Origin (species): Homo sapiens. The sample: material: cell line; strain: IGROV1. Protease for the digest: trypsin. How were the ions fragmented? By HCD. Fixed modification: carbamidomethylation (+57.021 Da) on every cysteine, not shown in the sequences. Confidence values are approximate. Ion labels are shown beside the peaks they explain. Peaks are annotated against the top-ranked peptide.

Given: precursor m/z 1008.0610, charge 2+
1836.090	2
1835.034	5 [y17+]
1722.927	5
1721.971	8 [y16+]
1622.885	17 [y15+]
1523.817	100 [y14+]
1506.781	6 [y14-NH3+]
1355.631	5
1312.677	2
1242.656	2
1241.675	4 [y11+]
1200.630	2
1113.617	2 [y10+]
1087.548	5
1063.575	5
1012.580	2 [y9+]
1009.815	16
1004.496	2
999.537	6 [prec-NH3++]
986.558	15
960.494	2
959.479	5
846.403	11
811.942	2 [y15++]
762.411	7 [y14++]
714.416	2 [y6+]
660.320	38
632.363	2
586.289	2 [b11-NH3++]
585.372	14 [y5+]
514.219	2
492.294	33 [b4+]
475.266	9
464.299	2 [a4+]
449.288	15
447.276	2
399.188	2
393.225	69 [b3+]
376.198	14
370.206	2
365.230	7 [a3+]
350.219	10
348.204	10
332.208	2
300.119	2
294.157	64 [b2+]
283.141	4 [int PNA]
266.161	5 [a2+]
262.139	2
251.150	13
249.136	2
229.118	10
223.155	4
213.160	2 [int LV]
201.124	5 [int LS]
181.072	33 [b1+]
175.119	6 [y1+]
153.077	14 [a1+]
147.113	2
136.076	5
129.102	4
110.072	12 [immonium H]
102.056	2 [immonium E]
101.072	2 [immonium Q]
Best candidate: (+43.01)-HLVVPNAQTGQLEPLLSR
Posterior probability: 0.99
Other candidates: none in contention
Mods: carbamylation on the N-terminus | Formula: C88H147N27O27 | Calculated mass: 2014.0960 Da | Precursor mass error: +5.7 ppm | Share of listed intensity explained: 65% | Taxon: Homo sapiens | Order not fixed by the main ion series: P5-A7, G10-L12, P14-S17